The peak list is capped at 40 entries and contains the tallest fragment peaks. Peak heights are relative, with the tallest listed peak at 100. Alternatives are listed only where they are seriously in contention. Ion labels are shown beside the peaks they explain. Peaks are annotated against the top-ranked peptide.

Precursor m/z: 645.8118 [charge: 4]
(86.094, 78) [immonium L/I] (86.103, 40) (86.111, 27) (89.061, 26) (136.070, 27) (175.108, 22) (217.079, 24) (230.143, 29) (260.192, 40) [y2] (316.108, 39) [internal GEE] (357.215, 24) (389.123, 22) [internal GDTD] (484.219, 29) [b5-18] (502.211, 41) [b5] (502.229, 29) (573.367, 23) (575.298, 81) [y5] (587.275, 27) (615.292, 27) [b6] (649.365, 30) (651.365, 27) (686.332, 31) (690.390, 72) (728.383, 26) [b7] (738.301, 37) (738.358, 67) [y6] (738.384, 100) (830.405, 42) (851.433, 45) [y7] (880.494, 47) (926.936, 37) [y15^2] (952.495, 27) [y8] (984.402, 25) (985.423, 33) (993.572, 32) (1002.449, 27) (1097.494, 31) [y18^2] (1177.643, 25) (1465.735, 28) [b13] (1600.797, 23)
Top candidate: LGDTDLIAEVEH(+57.02)DYTIYGEELK 20%; LGDTDLIAEVE(+57.02)HDYTIYGEELK 5%; LGDTDLIAE(+57.02)VEHDYTIYGEELK 5%; LGDTDLIAEVEHD(+57.02)YTIYGEELK 5%
Too few site-determining ions to place the modification firmly.
Neutral mass: 2579.218 Da

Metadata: Experimental condition: organism: Helicobacter pylori. The digesting enzyme was trypsin.